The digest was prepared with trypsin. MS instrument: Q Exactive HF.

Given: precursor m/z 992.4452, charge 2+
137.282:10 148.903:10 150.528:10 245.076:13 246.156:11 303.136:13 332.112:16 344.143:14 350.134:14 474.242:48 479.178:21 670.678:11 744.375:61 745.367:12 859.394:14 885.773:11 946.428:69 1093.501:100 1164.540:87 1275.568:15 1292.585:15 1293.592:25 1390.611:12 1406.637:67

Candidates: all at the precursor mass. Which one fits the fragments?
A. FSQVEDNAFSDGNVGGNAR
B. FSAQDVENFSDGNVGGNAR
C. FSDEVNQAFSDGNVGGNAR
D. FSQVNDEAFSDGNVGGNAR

Best fit: C
Matched fragment ions of the b and y series: 7 for A, 6 for B, 11 for C and 8 for D.

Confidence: near certain
Fragment assignments:
  245.076 int DE
  246.156 y2+
  344.143 int DEV
  350.134 b3+
  474.242 y5+
  479.178 b4+
  744.375 y8+
  859.394 y9+
  946.428 y10+
  1093.501 y11+
  1164.540 y12+
  1275.568 y13-NH3+
  1292.585 y13+
  1406.637 y14+